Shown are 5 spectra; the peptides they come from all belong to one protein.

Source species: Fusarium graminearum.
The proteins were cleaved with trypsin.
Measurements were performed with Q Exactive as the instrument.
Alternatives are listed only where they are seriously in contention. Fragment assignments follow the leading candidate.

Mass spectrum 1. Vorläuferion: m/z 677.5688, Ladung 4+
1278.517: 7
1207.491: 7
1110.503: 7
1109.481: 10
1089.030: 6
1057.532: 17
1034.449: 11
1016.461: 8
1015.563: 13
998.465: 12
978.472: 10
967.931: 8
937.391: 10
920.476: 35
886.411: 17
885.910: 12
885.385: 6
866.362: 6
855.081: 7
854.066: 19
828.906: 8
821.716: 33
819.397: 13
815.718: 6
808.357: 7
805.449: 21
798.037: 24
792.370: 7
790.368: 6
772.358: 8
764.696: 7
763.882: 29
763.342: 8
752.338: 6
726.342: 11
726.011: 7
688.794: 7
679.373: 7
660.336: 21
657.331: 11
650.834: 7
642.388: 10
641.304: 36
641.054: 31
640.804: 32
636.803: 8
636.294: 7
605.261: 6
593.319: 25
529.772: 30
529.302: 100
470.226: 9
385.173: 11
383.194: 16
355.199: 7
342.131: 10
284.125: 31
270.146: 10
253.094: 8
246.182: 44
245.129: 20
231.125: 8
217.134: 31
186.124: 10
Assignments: 186.124 is int. GK | 217.134 is a_2 | 245.129 is b_2 | 246.182 is y_2 | 253.094 is int. HD | 270.146 is int. PAT | 284.125 is int. PGE | 342.131 is int. DEP | 383.194 is int. PGEV | 385.173 is int. PATD | 470.226 is int. KDEP | 529.302 is y_5 | 593.319 is y_10(2+) | 605.261 is int. PATDGY | 640.804 is y_23(4+) | 641.054 is y_23(4+) isotope | 641.304 is y_23(4+) 2nd isotope | 642.388 is y_6 | 650.834 is y_11(2+) | 726.011 is y_19(3+) | 726.342 is y_19(3+) isotope | 752.338 is b_7 | 763.882 is y_13(2+) | 798.037 is y_21(3+) | 805.449 is y_7 | 819.397 is y_14-H2O(2+) | 821.716 is y_22(3+) | 854.066 is y_23(3+) | 885.385 is b_16-H2O(2+) | 885.910 is y_15(2+) | 886.411 is y_15(2+) isotope | 920.476 is y_8 | 978.472 is y_17(2+) | 1034.449 is b_10-H2O | 1057.532 is y_9
Peptide matches:
- FPATDGYGKDEPEDKHDYIPGEVK - almost certain

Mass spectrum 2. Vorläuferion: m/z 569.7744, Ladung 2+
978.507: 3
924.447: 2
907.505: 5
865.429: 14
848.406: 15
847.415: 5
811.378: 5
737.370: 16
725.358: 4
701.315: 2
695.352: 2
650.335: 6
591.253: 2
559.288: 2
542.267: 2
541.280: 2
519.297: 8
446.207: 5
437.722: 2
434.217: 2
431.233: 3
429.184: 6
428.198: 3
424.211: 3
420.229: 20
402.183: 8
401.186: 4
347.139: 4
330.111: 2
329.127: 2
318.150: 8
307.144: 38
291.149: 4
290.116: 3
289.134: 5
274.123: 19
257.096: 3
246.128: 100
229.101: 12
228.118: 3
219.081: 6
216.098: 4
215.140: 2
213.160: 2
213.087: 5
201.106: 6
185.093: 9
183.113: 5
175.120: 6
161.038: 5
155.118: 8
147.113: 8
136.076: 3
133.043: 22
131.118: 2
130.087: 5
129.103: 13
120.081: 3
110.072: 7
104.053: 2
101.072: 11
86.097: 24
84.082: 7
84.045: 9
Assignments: 84.045 is immonium Q-NH3 | 84.082 is immonium K-NH3 | 86.097 is immonium L/I | 101.072 is immonium Q | 104.053 is immonium M | 129.103 is y_1-H2O | 130.087 is y_1-NH3 | 133.043 is a_1 | 147.113 is y_1 | 213.160 is int. VI | 216.098 is int. QS | 219.081 is int. SM | 246.128 is a_2 | 274.123 is b_2 | 289.134 is y_2-H2O | 290.116 is y_2-NH3 | 307.144 is y_2 | 318.150 is int. SMV | 329.127 is int. QSM-H2O | 347.139 is int. QSM | 402.183 is b_3 | 420.229 is y_3 | 424.211 is y_7-H2O(2+) | 431.233 is int. SMVI | 446.207 is int. QSMV | 519.297 is y_4 | 650.335 is y_5 | 701.315 is b_6-H2O | 737.370 is y_6 | 847.415 is y_7-H2O | 848.406 is y_7-NH3 | 865.429 is y_7 | 978.507 is y_8
Peptide matches:
- C(cam)LQSMVIC(cam)K - almost certain

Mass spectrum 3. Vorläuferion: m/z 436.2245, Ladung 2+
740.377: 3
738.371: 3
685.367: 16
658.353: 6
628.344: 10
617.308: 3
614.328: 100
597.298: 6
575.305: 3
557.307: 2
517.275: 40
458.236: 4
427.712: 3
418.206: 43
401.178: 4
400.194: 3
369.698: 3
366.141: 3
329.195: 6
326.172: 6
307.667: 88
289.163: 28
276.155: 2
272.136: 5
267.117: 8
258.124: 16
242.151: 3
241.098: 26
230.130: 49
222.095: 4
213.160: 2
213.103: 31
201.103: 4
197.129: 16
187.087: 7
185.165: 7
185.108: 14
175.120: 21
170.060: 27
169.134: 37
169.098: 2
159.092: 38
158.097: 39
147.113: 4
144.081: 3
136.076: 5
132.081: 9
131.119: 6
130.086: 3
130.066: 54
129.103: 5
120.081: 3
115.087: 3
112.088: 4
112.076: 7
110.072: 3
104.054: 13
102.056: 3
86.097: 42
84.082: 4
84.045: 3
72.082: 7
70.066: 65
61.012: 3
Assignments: 70.066 is immonium P | 72.082 is immonium V | 84.045 is immonium E-H2O | 102.056 is immonium E | 112.088 is immonium R-NH3 | 159.092 is immonium W | 169.098 is int. AP | 169.134 is int. PV-CO | 175.120 is y_1 | 197.129 is int. PV | 230.130 is a_2 | 258.124 is b_2 | 272.136 is y_2-NH3 | 289.163 is y_2 | 307.667 is y_5(2+) | 326.172 is int. PVE | 400.194 is y_3-H2O | 401.178 is y_3-NH3 | 418.206 is y_3 | 427.712 is precursor-NH3(2+) | 517.275 is y_4 | 597.298 is y_5-NH3 | 614.328 is y_5 | 685.367 is y_6
Peptide matches:
- WAPVENR - almost certain
Probable co-eluting peptide: IVTVEGPR (2+), giving 213.160 is b_2 | 329.195 is y_3 | 458.236 is y_4 | 557.307 is y_5 | 658.353 is y_6

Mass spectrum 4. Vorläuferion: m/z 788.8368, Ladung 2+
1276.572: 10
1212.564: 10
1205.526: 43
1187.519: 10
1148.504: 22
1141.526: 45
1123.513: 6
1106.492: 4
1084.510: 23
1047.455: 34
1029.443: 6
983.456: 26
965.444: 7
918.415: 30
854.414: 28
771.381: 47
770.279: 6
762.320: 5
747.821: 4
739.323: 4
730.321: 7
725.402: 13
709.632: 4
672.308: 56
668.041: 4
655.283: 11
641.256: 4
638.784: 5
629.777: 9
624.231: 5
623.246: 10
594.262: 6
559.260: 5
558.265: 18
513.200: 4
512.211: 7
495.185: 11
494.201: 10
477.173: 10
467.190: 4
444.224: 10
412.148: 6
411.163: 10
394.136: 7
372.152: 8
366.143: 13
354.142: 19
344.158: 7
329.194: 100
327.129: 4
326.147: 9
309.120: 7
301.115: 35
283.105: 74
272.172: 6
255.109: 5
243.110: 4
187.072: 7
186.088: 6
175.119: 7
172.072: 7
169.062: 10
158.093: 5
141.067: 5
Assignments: 158.093 is y_1-NH3 | 169.062 is b_2-H2O | 172.072 is int. GN | 175.119 is y_1 | 186.088 is int. NA | 187.072 is b_2 | 243.110 is int. GNA | 272.172 is y_2 | 283.105 is b_3-H2O | 301.115 is b_3 | 329.194 is y_3 | 344.158 is a_4 | 354.142 is b_4-H2O | 372.152 is b_4 | 411.163 is b_5-H2O | 412.148 is b_5-NH3 | 444.224 is y_4 | 512.211 is b_6-H2O | 513.200 is b_6-NH3 | 558.265 is y_5 | 594.262 is y_11-H2O(2+) | 629.777 is y_12-H2O(2+) | 638.784 is y_12(2+) | 641.256 is b_7-H2O | 655.283 is y_6-NH3 | 672.308 is y_6 | 771.381 is y_7 | 854.414 is y_8-CH4SO | 918.415 is y_8 | 983.456 is y_9-CH4SO | 1029.443 is y_9-H2O | 1047.455 is y_9 | 1084.510 is y_10-CH4SO | 1141.526 is y_11-CH4SO | 1148.504 is y_10 | 1187.519 is y_11-H2O | 1205.526 is y_11 | 1212.564 is y_12-CH4SO | 1276.572 is y_12
Peptide matches:
- EGNAGTEM(ox)VNNDGPR - almost certain

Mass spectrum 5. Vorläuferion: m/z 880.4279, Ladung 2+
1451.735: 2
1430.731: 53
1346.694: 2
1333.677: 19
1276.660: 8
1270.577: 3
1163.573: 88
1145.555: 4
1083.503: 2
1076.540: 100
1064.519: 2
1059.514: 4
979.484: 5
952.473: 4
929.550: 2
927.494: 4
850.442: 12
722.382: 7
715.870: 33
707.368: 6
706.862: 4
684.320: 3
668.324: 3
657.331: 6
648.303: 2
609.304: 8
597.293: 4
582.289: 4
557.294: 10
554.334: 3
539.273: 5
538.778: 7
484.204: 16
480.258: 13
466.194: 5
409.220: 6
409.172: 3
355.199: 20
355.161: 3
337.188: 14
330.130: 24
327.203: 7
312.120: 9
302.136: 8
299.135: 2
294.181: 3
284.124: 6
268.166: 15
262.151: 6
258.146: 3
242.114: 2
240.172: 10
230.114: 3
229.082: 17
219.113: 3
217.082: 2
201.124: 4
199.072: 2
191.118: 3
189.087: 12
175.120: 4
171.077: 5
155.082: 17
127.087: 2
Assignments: 127.087 is int. PG-CO | 155.082 is int. PG | 175.120 is y_1 | 189.087 is int. DT-CO | 191.118 is int. AF-CO | 199.072 is int. DT-H2O | 201.124 is int. LS | 217.082 is int. DT | 219.113 is int. AF | 229.082 is b_2 | 258.146 is int. GLS | 262.151 is y_2 | 268.166 is int. PGL | 302.136 is a_3 | 312.120 is b_3-H2O | 330.130 is b_3 | 355.161 is int. PEQ | 355.199 is int. PGLS | 409.172 is b_4-H2O | 409.220 is y_3 | 466.194 is b_5-H2O | 480.258 is y_4 | 484.204 is b_5 | 538.778 is y_9(2+) | 582.289 is y_10(2+) | 597.293 is b_6 | 609.304 is y_5 | 668.324 is int. PEQLEA | 684.320 is b_7 | 706.862 is y_13-H2O(2+) | 707.368 is y_13-H2O(2+) isotope | 715.870 is y_13(2+) | 722.382 is y_6 | 850.442 is y_7 | 979.484 is y_8 | 1059.514 is y_9-NH3 | 1076.540 is y_9 | 1145.555 is y_10-H2O | 1163.573 is y_10 | 1276.660 is y_11 | 1333.677 is y_12 | 1430.731 is y_13
Peptide matches:
- (ac)-ADTPGLSPEQLEAFSR - almost certain

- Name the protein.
  Phytanoyl-CoA dioxygenase domain-containing protein 1 (FUG_LOCUS35034, A0A2H3G328, Gibberella zeae).

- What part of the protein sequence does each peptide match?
  ADTPGLSPEQLEAFSR (2-17), CLQSMVICK (141-149), WAPVENR (199-205), EGNAGTEMVNNDGPR (210-224), FPATDGYGKDEPEDKHDYIPGEVK (225-248).

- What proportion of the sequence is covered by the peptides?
  Residues covered: 71; residues in the protein: 305; coverage: 23%.